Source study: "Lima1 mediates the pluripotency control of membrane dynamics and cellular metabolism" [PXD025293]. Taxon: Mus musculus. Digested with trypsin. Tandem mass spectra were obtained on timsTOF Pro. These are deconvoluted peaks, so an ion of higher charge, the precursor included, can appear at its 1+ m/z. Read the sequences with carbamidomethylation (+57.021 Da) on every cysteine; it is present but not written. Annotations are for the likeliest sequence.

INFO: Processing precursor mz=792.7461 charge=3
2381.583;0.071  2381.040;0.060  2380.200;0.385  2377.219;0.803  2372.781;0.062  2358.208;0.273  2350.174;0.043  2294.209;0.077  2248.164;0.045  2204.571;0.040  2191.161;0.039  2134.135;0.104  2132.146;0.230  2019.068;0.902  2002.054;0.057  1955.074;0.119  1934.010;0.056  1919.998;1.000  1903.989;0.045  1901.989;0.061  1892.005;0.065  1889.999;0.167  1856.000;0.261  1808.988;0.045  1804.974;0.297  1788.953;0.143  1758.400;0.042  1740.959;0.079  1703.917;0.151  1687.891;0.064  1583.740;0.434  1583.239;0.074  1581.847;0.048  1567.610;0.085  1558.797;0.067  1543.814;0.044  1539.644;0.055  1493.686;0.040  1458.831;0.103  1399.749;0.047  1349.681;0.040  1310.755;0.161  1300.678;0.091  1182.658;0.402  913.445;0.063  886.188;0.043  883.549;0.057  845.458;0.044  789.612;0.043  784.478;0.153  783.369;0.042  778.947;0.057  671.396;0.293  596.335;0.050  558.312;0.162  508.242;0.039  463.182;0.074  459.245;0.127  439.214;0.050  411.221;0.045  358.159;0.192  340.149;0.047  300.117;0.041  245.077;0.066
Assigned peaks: b2 = 245.08, internal PSD = 300.12, b3-18 = 340.15, b3 = 358.16, b4-18 = 439.21, y3 = 459.25, internal VDTM(ox) = 463.18, y4 = 558.31, y5 = 671.40, y13^2 = 778.95, y6 = 784.48, y7 = 883.55, y10 = 1182.66, y11 = 1310.76, b13 = 1493.69, y14 = 1703.92, y15 = 1804.97, y16-64 = 1856.00, y16-18 = 1901.99, y16 = 1920.00, y17-64 = 1955.07, y17-17 = 2002.05, y17 = 2019.07, y18 = 2132.15
Possible identities:
1. EDIVDTM(ox)VFKPSDVLLVHFR (prob. 99%)
PTMs: oxidation on M7
Chemical formula: C108H170N26O32S
Precursor error: -1.3 ppm
Explained intensity: 55%
Bonds covered: 13 of 19
Protein: Ataxin-2-like protein (Atxn2l, Q7TQH0)
Residues: 175-194
Order not shown by the fragments: E1-D2, V8-F9, P11-D13, H18-R20